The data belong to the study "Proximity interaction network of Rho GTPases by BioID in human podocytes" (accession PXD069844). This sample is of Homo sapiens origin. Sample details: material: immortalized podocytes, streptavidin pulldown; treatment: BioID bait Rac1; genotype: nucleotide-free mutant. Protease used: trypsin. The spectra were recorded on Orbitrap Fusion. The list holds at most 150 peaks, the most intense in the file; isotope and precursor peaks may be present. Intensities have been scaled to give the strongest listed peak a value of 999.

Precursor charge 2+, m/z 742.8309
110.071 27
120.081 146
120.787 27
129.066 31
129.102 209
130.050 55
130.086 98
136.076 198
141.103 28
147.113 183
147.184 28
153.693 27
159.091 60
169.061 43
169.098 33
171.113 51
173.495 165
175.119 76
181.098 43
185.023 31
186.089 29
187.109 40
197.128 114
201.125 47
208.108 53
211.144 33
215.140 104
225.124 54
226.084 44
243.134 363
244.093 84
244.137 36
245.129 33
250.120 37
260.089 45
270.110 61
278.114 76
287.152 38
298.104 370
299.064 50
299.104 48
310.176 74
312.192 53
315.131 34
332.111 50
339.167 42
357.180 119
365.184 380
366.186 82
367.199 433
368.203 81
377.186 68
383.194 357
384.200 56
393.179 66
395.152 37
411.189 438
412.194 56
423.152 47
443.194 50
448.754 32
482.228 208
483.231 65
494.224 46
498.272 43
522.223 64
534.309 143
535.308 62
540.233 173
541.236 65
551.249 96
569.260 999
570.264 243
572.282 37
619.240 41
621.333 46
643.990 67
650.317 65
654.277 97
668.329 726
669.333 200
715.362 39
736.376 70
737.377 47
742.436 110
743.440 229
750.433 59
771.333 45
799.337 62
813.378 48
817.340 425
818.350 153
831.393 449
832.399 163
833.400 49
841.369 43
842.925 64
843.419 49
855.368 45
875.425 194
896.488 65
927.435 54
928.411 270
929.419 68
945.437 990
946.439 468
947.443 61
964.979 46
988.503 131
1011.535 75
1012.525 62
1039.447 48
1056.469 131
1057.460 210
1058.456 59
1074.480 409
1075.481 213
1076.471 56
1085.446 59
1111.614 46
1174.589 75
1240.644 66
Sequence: [Gln->pyro-Glu]-QGELENYVSDGYK
Chance of being right: 0.99
Bonds covered: 11 of 12; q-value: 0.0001; Species: Homo sapiens; Neutral mass: 1483.647 Da; Residues whose order the peaks leave open: Q1-G2
Identified fragments:
  129.102 y1-H2O
  130.086 y1-NH3
  136.076 immonium Y
  147.113 y1
  169.061 b2
  169.098 internal VS-H2O
  187.109 internal VS
  215.140 internal EL-CO
  225.124 internal EL-H2O
  226.084 internal EN-H2O
  243.134 internal EL
  244.093 internal EN
  244.137 internal EL isotope
  250.120 internal NY-CO
  260.089 internal SDG
  270.110 a3
  278.114 internal NY
  298.104 b3
  299.104 b3 isotope
  310.176 y2
  339.167 internal LEN-H2O
  357.180 internal LEN
  367.199 y3
  368.203 y3 isotope
  377.186 internal NYV
  383.194 a4
  384.200 a4 isotope
  393.179 b4-H2O
  411.189 b4
  412.194 b4 isotope
  423.152 internal SDGY
  482.228 y4
  483.231 y4 isotope
  522.223 b5-H2O
  540.233 b5
  541.236 b5 isotope
  551.249 y5-H2O
  569.260 y5
  570.264 y5 isotope
  650.317 y6-H2O
  654.277 b6
  668.329 y6
  669.333 y6 isotope
  799.337 b7-H2O
  813.378 y7-H2O
  817.340 b7
  818.350 b7 isotope
  831.393 y7
  832.399 y7 isotope
  833.400 y7 2nd isotope
  928.411 y8-NH3
  929.419 y8-NH3 isotope
  945.437 y8
  946.439 y8 isotope
  947.443 y8 2nd isotope
  1056.469 y9-H2O
  1057.460 y9-NH3
  1058.456 y9-NH3 isotope
  1074.480 y9
  1075.481 y9 isotope